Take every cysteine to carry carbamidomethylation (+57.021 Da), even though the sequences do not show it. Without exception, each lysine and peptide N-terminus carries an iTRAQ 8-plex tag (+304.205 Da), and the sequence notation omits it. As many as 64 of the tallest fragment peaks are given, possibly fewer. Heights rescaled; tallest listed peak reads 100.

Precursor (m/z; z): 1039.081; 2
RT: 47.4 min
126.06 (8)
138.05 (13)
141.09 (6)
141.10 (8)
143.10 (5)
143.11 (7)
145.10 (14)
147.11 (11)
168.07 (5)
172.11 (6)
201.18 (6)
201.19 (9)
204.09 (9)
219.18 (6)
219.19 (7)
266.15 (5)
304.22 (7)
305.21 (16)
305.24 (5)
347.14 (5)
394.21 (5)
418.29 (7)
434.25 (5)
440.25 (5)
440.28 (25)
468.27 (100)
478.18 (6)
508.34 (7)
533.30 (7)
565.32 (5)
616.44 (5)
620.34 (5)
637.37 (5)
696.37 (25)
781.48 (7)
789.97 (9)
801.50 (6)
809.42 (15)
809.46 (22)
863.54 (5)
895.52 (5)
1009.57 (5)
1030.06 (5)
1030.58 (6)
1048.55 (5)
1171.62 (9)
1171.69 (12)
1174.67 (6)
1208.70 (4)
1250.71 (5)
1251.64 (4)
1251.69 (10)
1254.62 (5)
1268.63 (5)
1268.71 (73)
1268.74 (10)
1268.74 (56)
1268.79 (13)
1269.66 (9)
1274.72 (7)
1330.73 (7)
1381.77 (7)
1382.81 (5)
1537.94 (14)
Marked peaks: int PPA = 266.15, whole tag = 305.21, a1 = 440.28, b1 = 468.27, b2 = 565.32, b3 = 696.37, b4 = 809.46, parent-H2O^2 = 1030.06, parent-NH3^2 = 1030.58, y11-NH3 = 1251.69, y11 = 1268.71, y12 = 1381.77
Sequences that fit: {"YPMIPPAQLFQLQAR": "probable, 90%"}
Theoretical neutral mass: 2076.1497 Da
Explained intensity: 42%
Bond coverage: 4 of 14
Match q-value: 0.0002
Protein: BTB domain-containing protein (BTBD17, A0ABI8ABA5)
Species: Felis catus
Measured neutral mass: 2076.147 Da

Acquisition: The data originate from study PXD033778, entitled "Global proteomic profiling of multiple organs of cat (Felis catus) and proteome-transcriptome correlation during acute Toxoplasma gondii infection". The biological material was derived from Felis catus. Sample conditions: time: 7 days post-infection. Digestion protease: trypsin. The experiment used TripleTOF 5600 as its mass spectrometer.